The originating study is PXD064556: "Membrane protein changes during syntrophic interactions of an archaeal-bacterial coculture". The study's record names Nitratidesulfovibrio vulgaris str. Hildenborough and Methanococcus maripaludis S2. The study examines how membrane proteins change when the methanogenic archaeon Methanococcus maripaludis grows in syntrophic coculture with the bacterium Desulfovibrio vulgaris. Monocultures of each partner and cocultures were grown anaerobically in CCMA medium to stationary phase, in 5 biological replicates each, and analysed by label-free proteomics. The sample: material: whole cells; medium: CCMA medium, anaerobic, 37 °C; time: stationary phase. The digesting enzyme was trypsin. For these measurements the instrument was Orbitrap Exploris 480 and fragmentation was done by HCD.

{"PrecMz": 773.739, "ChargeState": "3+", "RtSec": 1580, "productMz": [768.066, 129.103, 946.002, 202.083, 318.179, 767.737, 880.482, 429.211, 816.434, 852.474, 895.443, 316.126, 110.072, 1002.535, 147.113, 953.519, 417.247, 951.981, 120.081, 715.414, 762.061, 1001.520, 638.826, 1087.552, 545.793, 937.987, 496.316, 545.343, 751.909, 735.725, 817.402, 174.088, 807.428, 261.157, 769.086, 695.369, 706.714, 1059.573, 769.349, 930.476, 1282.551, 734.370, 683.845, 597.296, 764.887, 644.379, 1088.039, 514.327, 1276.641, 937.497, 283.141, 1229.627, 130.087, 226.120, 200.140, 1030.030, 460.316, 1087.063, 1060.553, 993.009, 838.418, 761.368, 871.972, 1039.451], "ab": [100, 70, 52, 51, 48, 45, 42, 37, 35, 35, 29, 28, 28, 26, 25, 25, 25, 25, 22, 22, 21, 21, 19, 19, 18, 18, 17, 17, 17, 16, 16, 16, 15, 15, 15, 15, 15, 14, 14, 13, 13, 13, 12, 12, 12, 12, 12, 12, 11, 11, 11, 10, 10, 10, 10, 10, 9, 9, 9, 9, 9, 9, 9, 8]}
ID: NSNLMKEILGEHTHANIVGNK
Posterior probability: 0.99
Modifications: none
Monoisotopic mass: 2318.1801 Da
Explained intensity: 77%
From protein: Glutamine synthetase, type I (glnA, Q725N2)
Protein's organism: Nitratidesulfovibrio vulgaris
Stretches of unproven order: G10-E11
Annotated peaks: 110.072 -> imm(H); 129.103 -> y1-H2O; 130.087 -> y1-NH3; 147.113 -> y1; 174.088 -> a2; 202.083 -> b2; 261.157 -> y2; 316.126 -> b3; 318.179 -> y3; 417.247 -> y4; 429.211 -> b4; 545.793 -> y10++; 638.826 -> y12++; 644.379 -> y6; 683.845 -> b12++; 695.369 -> y13++; 706.714 -> y19+++; 715.414 -> y7; 734.370 -> b13++; 735.725 -> y20+++; 751.909 -> y14++; 767.737 -> parent-H2O+++; 768.066 -> parent-NH3+++; 807.428 -> y15-H2O++; 816.434 -> y15++; 838.418 -> b15++; 852.474 -> y8; 871.972 -> y16-NH3++; 880.482 -> y16++; 895.443 -> b16++; 930.476 -> b8; 946.002 -> y17++; 951.981 -> b17++; 953.519 -> y9; 993.009 -> b18-NH3++; 1001.520 -> b18++; 1002.535 -> y18++; 1030.030 -> b19++; 1059.573 -> y19++; 1229.627 -> b11; 1276.641 -> y12